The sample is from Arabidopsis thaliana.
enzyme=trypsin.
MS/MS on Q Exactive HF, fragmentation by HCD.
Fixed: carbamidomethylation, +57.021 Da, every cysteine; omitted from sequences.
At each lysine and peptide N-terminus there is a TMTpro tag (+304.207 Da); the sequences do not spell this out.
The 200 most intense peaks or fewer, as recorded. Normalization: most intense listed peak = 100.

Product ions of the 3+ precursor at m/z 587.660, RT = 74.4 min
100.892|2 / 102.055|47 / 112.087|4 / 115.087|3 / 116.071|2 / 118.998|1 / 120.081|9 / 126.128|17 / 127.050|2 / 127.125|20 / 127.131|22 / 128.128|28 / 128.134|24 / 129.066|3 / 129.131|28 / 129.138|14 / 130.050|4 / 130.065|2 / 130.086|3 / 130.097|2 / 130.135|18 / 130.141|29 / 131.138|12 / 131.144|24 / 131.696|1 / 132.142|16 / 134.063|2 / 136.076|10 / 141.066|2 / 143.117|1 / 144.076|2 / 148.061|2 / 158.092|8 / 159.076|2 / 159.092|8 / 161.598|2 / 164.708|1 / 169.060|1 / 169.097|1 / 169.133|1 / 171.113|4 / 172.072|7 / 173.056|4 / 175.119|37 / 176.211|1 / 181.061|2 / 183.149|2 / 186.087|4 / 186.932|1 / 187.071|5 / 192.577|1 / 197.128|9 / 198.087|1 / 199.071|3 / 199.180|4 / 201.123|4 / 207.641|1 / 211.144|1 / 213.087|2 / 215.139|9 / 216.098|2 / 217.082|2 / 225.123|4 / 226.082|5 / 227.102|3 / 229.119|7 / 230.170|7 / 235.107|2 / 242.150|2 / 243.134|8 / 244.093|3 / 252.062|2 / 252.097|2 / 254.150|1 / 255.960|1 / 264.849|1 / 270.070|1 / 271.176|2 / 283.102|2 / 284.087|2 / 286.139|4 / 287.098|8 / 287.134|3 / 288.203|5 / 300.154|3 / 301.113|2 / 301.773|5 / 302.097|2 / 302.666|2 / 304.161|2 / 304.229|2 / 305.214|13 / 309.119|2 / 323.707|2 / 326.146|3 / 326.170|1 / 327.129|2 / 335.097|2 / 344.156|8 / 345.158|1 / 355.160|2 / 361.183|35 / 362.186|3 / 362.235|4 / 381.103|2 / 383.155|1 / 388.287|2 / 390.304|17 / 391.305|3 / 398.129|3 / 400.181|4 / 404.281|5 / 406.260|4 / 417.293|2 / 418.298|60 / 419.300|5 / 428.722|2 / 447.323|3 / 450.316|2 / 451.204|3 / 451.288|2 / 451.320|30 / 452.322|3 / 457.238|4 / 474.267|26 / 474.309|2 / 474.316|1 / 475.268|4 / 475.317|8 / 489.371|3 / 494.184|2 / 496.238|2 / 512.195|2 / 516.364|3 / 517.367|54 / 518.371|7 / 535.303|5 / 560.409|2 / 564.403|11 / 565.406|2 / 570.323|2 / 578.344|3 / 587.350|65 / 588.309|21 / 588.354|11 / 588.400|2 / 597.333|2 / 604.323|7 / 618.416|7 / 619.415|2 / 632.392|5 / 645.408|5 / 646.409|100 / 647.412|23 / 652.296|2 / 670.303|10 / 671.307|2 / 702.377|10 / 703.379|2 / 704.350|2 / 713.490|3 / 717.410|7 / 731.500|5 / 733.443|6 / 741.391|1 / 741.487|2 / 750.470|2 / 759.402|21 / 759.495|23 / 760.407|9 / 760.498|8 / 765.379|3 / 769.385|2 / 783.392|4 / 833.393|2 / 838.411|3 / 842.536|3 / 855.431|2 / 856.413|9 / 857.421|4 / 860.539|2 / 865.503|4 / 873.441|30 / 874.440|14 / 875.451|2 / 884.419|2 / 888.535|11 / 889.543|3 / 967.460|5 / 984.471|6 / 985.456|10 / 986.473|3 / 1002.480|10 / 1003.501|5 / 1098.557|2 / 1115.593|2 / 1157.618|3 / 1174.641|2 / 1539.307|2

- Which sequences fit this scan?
  IVELENGDLIGER
Reliability: 0.99

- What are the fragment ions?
  102.055 -> immonium E; 112.087 -> immonium R-NH3; 126.128 -> reporter ion; 127.125 -> reporter ion; 127.131 -> reporter ion; 128.128 -> reporter ion; 128.134 -> reporter ion; 129.131 -> reporter ion; 129.138 -> reporter ion; 130.135 -> reporter ion; 130.141 -> reporter ion; 131.138 -> reporter ion; 131.144 -> reporter ion; 132.142 -> reporter ion; 143.117 -> int IG-CO; 144.076 -> int NG-CO; 158.092 -> y1-NH3; 159.076 -> int GE-CO; 169.060 -> int GE-H2O; 171.113 -> int IG; 172.072 -> int NG; 173.056 -> int GD; 175.119 -> y1; 187.071 -> int GE; 201.123 -> int VE-CO; 215.139 -> int EL-CO; 216.098 -> int EN-CO; 225.123 -> int EL-H2O; 226.082 -> int EN-H2O; 229.119 -> int VE; 243.134 -> int EL; 244.093 -> int EN; 283.102 -> int ENG-H2O; 286.139 -> int GDL; 287.098 -> int NGD; 287.134 -> y2-NH3; 300.154 -> int IGE; 301.113 -> int ENG; 304.161 -> y2; 305.214 -> tag ion; 344.156 -> y3-NH3; 345.158 -> y3-NH3 M+1; 361.183 -> y3; 362.186 -> y3 M+1; 390.304 -> a1; 391.305 -> a1 M+1; 400.181 -> int NGDL; 418.298 -> b1; 419.300 -> b1 M+1; 457.238 -> y4-NH3; 474.267 -> y4; 475.268 -> y4 M+1; 489.371 -> a2; 517.367 -> b2; 518.371 -> b2 M+1; 570.323 -> y5-NH3; 618.416 -> a3; 619.415 -> a3 M+1; 646.409 -> b3; 647.412 -> b3 M+1; 702.377 -> y6; 703.379 -> y6 M+1; 731.500 -> a4; 741.391 -> y7-H2O; 741.487 -> b4-H2O; 759.402 -> y7; 759.495 -> b4; 760.407 -> y7 M+1; 760.498 -> b4 M+1; 855.431 -> y8-H2O; 856.413 -> y8-NH3; 857.421 -> y8-NH3 M+1; 860.539 -> a5; 873.441 -> y8; 874.440 -> y8 M+1; 875.451 -> y8 M+2; 888.535 -> b5; 889.543 -> b5 M+1; 984.471 -> y9-H2O; 985.456 -> y9-NH3; 1002.480 -> y9

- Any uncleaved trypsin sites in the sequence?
  Missed cleavages: none.

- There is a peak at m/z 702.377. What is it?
  The signal at m/z 702.377 corresponds to y6, namely the last 6 residues (DLIGER), charge 1+.